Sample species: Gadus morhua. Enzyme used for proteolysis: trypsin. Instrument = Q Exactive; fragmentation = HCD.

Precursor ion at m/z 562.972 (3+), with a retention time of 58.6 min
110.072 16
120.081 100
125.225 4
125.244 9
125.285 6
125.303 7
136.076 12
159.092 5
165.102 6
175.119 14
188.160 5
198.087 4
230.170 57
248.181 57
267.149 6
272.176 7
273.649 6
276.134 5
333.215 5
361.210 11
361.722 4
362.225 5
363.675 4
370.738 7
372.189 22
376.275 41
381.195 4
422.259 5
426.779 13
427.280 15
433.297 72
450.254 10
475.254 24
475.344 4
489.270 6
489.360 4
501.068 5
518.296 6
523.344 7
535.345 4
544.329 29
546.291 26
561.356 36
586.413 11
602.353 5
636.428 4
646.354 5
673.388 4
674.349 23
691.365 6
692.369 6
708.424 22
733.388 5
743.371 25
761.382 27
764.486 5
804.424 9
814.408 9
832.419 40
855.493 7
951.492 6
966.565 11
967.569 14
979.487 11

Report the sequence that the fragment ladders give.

The precursor appears at m/z 562.972 with charge 3+; its neutral mass is 1685.894 Da.

y series, C-terminal residue first, counted from water plus a proton (19.018):
y1 376.275: +357.257 = K(+229.16)
y2 433.297: +57.022 = G
y3 561.356: +128.059 = Q
y4 708.424: +147.068 = F
y5 855.493: +147.069 = F
Subtracting the last y ion from MH+: 831.41 = unidentified residues

Here is the b series, read from the N-terminus and starting from a proton (1.007):
b1 361.210: +360.203 = M with the terminal +229.16
b2 475.254: +114.044 = N
b3 546.291: +71.037 = A
b4 674.349: +128.058 = Q
b5 761.382: +87.033 = S
b6 832.419: +71.037 = A
b7 979.487: +147.068 = F

It matches (tmt)-MNAQSAFFQGK(tmt), which is 1685.897 Da by calculation.

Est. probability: 99%
Labelled peaks:
120.081	immonium F
230.170	tag ion
276.134	int FQ
333.215	a1
361.210	b1
376.275	y1
433.297	y2
475.254	b2
518.296	a3
544.329	y3-NH3
546.291	b3
561.356	y3
646.354	a4
674.349	b4
708.424	y4
733.388	a5
743.371	b5-H2O
761.382	b5
804.424	a6
814.408	b6-H2O
832.419	b6
855.493	y5
951.492	a7
979.487	b7